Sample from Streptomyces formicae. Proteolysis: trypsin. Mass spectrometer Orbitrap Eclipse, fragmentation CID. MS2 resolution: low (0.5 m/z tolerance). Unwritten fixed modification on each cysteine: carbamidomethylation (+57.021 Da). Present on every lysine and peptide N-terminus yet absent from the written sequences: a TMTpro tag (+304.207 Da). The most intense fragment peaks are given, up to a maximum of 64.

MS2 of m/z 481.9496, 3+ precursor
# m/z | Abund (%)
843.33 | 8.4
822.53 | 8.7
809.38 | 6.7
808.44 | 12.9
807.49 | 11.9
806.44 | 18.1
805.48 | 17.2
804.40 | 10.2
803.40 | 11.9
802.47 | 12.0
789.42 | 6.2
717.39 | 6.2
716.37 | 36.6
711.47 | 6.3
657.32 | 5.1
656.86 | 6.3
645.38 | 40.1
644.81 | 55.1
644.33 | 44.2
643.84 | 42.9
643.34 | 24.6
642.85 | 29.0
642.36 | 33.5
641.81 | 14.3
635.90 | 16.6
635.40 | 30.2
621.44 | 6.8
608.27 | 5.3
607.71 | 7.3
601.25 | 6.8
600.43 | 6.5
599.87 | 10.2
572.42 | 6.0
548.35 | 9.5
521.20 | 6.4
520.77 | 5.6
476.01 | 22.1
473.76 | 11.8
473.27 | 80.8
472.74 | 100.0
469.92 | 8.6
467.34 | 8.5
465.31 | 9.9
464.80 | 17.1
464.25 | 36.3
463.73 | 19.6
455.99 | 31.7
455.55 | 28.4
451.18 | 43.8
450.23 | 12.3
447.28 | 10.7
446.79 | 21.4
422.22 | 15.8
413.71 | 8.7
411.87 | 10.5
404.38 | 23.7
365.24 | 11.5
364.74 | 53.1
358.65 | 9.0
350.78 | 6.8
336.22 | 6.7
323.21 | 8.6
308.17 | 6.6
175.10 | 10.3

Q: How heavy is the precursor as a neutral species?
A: 1442.827 Da, where the mass equals 3 times (m/z − 1.00728).

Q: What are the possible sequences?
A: VPARPAAGSSAR, 0.99

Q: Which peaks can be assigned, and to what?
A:
y1 +R 175.10
y6 548.35
y8 +PA 716.37
y8^2 358.65
y10^2 +AR 472.74
y11^2 +P 520.77
b1 +V 404.38
b3 +PA 572.42
b4^2 +R 364.74
b10^2 599.87
b11^2 +A 635.40
y7-18 601.25
b4-17 711.47
b5-17 808.44
a2 473.27
y8 isotope 717.39
b5-17 isotope 809.38

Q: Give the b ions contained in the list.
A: b1, b3, b4, b10 and b11.